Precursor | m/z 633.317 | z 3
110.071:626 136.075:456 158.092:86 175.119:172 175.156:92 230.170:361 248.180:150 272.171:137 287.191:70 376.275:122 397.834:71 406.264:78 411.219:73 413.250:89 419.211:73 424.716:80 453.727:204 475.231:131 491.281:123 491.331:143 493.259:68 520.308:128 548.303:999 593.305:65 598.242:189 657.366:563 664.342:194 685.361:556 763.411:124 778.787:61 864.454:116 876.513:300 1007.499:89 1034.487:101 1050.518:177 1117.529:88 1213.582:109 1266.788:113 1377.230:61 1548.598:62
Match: [+229.1629]-GFGGHYGETVATGPYR - 0.99
Mods: a TMT 6/10/11-plex tag on the N-terminus
Formula: C83[13C]4H125N22[15N]O25
Theoretical neutral mass: 1896.9322 Da
Backbone bonds with an ion: 10 of 15
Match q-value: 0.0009
From protein: Constitutive coactivator of PPAR-gamma-like protein 1 (FAM120A, Q6A0A9)
Protein's organism: Mus musculus
Termini: one end was not made by the enzyme
Stretches of unproven order: F2-G3, G7-E8, T12-Y15
Annotated peaks: y1 +R 175.119, y5 593.305, y6 +A 664.342, y7 +V 763.411, y8 +T 864.454, y10 +GE 1050.518, y11 +Y 1213.582, b1 +[+229.1629]-G 287.191, b3 +FG 491.281, b4 +G 548.303, b5 +H 685.361, b6^2+ +Y 424.716, b8 +GE 1034.487, y1-NH3 158.092, y4-NH3 475.231, b9-H2O 1117.529, a2 406.264, a4 520.308, a5 657.366, immonium H 110.071, immonium Y 136.075, tag ion 230.170

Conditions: Sample source (organism): Mus musculus. Sample conditions: strain: C57BL/6J; genotype: wild type. Cleaved with trypsin. Mass spectrometer used: Orbitrap Fusion Lumos.